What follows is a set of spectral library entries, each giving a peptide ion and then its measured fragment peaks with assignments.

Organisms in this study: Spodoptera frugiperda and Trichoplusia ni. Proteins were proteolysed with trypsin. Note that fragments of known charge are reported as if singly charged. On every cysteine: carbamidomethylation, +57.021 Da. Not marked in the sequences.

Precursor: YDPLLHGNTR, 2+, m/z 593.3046
136.076 61 Imm-Y
175.119 14 y1
183.149 98 PL-CO internal
211.144 124 PL internal
233.093 35
239.095 32
251.103 56 a2
279.098 46 b2
285.010 41
299.062 22
324.229 45 PLL internal
326.171 35 DPL internal
355.070 152
376.151 44 b3
390.212 10 y3
433.295 12
439.253 11 DPLL internal
447.232 189 y4
461.227 17
489.235 30 b4
567.264 16 y5-NH3
584.291 74 y5
585.293 79
602.320 21 b5
697.375 423 y6
810.459 171 y7
889.497 45 y8-H2O
890.482 12 y8-NH3
907.512 999 y8
929.446 20
1022.540 83 y9
1025.490 13
1026.497 33
1167.574 398
1185.596 109 prec
Conf.: very high

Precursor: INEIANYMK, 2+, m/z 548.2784
120.081 14
129.102 21 y1-H2O
130.086 13 y1-NH3
136.076 45 Imm-Y
147.113 43 y1
175.118 56
183.114 30
186.086 12 AN internal
200.139 19 a2
211.107 43 b2-NH3
228.135 110 b2
244.093 59 NE internal
258.108 17
268.141 36
278.152 19 y2
303.178 138
312.155 17
340.150 15 b3-NH3
349.149 53 ANY internal
357.176 76 b3
425.239 50
441.217 62 y3
474.711 11
481.227 13
485.286 76
523.709 12
531.249 12
536.284 11
555.256 62 y4
615.410 13
626.299 256 y5
705.325 15
739.380 186 y6
752.371 13
807.439 29
827.480 43
850.415 21 y7-H2O
868.426 218 y7
982.465 196 y8
1094.616 999
Conf.: very high

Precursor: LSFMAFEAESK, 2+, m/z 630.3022
120.073 28
120.081 555 Imm-F
124.766 21
129.102 50 y1-H2O
130.086 36 y1-NH3
134.709 24
147.113 27 y1
173.129 185 a2
175.120 34
183.113 29 b2-H2O
185.165 43
190.053 44
191.119 33
199.183 35
201.123 175 b2
203.086 24 MA internal
203.118 104
207.113 50
212.103 35
217.307 26
219.362 26
227.102 28
234.145 161 y2
251.122 223 FM-CO internal
275.557 28
277.118 30 FE internal
279.115 38 FM internal
308.762 28
330.181 255 b3-H2O
348.154 62 AFE internal
350.153 34 FMA internal
366.147 31 SFM internal
387.703 27
400.250 35
434.224 244 y4
523.677 27
548.236 43
563.267 124 y5
710.339 434 y6
763.367 33 y7-H2O
766.290 30
781.373 999 y7
912.415 627 y8
934.408 31
1059.484 448 y9
1146.518 378 y10
Conf.: very high

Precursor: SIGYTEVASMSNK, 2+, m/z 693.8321
129.103 71 y1-H2O
136.076 87 Imm-Y
147.113 46 y1
173.129 999 a2
193.097 90 GY-CO internal
201.124 274 b2
218.150 44
221.094 47 GY internal
258.146 260 b3
322.145 54
348.188 87 y3
393.215 67
479.227 47 y4
566.265 101 y5
585.271 57 y11-NH3++
619.281 67 y6-H2O
637.293 327 y6
736.373 181 y7
865.412 103 y8
966.455 531 y9
1129.523 64 y10
1186.538 981 y11
Conf.: very high

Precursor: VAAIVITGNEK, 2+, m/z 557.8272
129.102 28 y1-H2O
143.118 211 a2
147.113 23 y1
157.134 110 AI-CO internal
171.113 435 b2
185.128 69 AI internal
185.165 42 IV-CO internal
197.129 59
213.160 45 IV internal
242.150 566 b3
256.164 65 AAI internal
258.145 22 y2-H2O
273.119 13 TGN internal
276.155 13 y2
284.197 65 AIV internal
327.239 195 a4
341.219 46
355.234 196 b4
373.170 23 y3-NH3
383.268 14
390.198 48 y3
402.164 28 TGNE internal
426.308 12 a5
430.195 11 y4-NH3
447.220 184 y4
454.299 43 b5
468.317 12
515.247 12
530.258 14 y5-H2O
531.241 34 y5-NH3
548.268 431 y5
614.316 32
643.347 20 y6-H2O
661.352 679 y6
742.404 20 y7-H2O
743.398 25 y7-NH3
760.421 999 y7
873.505 331 y8
944.543 545 y9
1015.580 188 y10
Conf.: very high

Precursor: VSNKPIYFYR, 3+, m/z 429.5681
120.081 48 Imm-F
129.103 93
136.076 23 Imm-Y
149.045 52
159.114 11 a2
167.056 86
175.119 19 y1
183.150 13
187.108 10 b2
209.093 15
225.043 27
226.119 52
243.146 11
295.141 14
313.151 15
321.157 12 y2-NH3
324.987 18
338.183 16 y2
341.018 51
342.997 26
359.028 999
485.252 47 y3
512.321 11
621.293 14
648.314 68 y4
761.397 31 y5
858.452 391 y6
986.547 29 y7
1187.615 13 y9
Conf.: very high